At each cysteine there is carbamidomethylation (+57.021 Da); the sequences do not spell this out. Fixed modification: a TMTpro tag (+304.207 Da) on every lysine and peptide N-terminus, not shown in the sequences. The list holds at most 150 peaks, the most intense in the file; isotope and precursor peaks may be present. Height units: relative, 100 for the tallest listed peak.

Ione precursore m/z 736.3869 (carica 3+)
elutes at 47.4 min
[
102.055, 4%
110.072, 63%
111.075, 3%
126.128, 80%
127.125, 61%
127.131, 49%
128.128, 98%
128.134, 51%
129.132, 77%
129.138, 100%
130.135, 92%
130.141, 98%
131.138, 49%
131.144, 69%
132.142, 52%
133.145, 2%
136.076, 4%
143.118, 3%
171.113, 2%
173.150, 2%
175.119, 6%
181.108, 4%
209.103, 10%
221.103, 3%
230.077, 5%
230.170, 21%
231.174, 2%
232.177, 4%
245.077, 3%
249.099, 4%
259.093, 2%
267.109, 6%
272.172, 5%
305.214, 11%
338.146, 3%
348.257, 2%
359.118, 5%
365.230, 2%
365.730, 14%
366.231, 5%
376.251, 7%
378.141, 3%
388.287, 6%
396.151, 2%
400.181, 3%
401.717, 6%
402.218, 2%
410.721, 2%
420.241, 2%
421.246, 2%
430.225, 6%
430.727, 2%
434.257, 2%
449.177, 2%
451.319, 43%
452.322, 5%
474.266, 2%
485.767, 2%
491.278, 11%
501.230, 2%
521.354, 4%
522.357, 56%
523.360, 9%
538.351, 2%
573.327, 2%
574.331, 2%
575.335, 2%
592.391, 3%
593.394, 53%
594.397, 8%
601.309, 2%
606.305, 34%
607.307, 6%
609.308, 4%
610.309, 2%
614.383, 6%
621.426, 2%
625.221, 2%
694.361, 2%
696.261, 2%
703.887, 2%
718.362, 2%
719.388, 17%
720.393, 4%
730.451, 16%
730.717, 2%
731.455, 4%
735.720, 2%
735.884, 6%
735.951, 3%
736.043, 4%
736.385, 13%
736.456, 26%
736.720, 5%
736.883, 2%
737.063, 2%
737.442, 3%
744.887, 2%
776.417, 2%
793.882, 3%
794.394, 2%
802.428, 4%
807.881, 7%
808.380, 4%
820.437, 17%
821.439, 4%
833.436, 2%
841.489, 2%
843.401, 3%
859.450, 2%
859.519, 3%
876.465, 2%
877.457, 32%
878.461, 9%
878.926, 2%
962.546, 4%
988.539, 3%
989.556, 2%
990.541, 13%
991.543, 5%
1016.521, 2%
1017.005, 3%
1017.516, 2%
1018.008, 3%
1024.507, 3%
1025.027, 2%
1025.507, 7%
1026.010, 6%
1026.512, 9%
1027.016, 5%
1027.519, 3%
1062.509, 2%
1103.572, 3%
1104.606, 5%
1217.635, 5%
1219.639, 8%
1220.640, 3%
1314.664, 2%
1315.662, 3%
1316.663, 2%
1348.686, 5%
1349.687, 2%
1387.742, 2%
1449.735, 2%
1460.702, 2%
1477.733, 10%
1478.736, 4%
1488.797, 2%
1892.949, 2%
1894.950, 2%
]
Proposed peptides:
1. ADDLTGINDEEHAAK - 0.99
Chemical formula: C81[13C]14H153N21[15N]4O34
Calculated monoisotopic mass: 2206.1363 Da
Error: +1.2 ppm
Residues whose order the peaks leave open: none
Peak annotations:
102.055  imm E
110.072  imm H
111.075  imm H isotope
126.128  reporter ion
127.125  reporter ion
127.131  reporter ion
128.128  reporter ion
128.134  reporter ion
129.132  reporter ion
129.138  reporter ion
130.135  reporter ion
130.141  reporter ion
131.138  reporter ion
131.144  reporter ion
132.142  reporter ion
133.145  reporter ion
143.118  int. GI-CO
171.113  int. GI
181.108  int. HA-CO
209.103  int. HA
230.077  int. ND
245.077  int. DE
249.099  int. EH-H2O
259.093  int. EE
267.109  int. EH
305.214  tag ion
338.146  int. EHA
348.257  a(1)
359.118  int. NDE
365.730  y(4)++
366.231  y(4)++ isotope
376.251  b(1)
378.141  int. EEH-H2O
396.151  int. EEH
400.181  int. GIND
421.246  y(5)-H2O++
451.319  y(1)
452.322  y(1) isotope
485.767  y(6)-H2O++
491.278  b(2)
522.357  y(2)
523.360  y(2) isotope
593.394  y(3)
594.397  y(3) isotope
606.305  b(3)
607.307  b(3) isotope
609.308  y(8)++
694.361  y(10)++
719.388  b(4)
720.393  b(4) isotope
730.451  y(4)
730.717  p-NH3+++
731.455  y(4) isotope
736.385  p+++
736.720  p+++ isotope
744.887  y(11)++
802.428  b(5)-H2O
807.881  b(12)++
808.380  b(12)++ isotope
820.437  b(5)
821.439  b(5) isotope
841.489  y(5)-H2O
843.401  b(13)++
859.450  b(6)-H2O
877.457  b(6)
878.461  b(6) isotope
878.926  b(14)++
962.546  a(7)
988.539  y(6)
990.541  b(7)
991.543  b(7) isotope
1103.572  y(7)

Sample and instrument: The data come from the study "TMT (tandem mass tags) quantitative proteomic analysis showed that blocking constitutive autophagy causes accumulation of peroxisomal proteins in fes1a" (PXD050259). The material is from Arabidopsis thaliana. Experimental condition: material: seedlings; medium: MS solid medium. The digesting enzyme was trypsin. Instrument: Q Exactive HF; fragmentation: HCD.